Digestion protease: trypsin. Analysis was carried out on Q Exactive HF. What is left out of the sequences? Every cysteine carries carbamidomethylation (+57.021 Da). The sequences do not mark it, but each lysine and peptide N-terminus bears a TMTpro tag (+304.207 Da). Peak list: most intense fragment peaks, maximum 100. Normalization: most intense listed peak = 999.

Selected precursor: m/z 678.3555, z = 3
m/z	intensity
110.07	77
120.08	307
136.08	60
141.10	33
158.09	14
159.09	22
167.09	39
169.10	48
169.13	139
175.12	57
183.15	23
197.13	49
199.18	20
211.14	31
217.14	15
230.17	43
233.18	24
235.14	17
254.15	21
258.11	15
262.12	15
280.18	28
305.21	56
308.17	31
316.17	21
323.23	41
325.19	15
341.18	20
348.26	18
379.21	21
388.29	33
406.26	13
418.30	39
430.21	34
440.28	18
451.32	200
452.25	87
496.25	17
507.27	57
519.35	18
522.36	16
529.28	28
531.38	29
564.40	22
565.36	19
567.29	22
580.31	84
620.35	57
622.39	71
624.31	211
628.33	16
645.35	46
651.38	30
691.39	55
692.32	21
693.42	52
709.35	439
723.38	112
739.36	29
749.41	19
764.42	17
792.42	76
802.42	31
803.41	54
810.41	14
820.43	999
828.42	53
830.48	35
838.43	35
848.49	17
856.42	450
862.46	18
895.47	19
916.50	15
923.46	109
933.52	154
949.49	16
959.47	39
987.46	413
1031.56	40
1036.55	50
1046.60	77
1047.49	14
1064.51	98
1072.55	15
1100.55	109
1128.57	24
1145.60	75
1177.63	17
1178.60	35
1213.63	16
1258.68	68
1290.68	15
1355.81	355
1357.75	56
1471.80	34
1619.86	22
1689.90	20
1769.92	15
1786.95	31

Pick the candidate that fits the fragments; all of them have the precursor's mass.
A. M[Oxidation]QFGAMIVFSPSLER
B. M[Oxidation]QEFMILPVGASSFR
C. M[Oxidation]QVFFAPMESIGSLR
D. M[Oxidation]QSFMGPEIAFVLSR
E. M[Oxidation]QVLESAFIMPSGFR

(B)

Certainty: 99%
Marked peaks: 120.08 F immonium, 158.09 y1-NH3, 169.13 int PV-CO, 175.12 y1, 183.15 int LP-CO, 197.13 int PV, 211.14 int LP, 254.15 int PVG, 258.11 int QE, 305.21 cleaved tag, 325.19 int PVGA, 452.25 b1, 496.25 y4, 567.29 y5, 580.31 b2, 624.31 y6, 645.35 b3-CH4SO, 692.32 b3-NH3, 709.35 b3, 723.38 y7, 792.42 b4-CH4SO, 802.42 y8-H2O, 803.41 y8-NH3, 820.43 y8, 828.42 a4, 856.42 b4, 916.50 y9-NH3, 923.46 b5-CH4SO, 933.52 y9, 959.47 a5, 987.46 b5, 1036.55 b6-CH4SO, 1046.60 y10, 1072.55 a6, 1100.55 b6, 1213.63 b7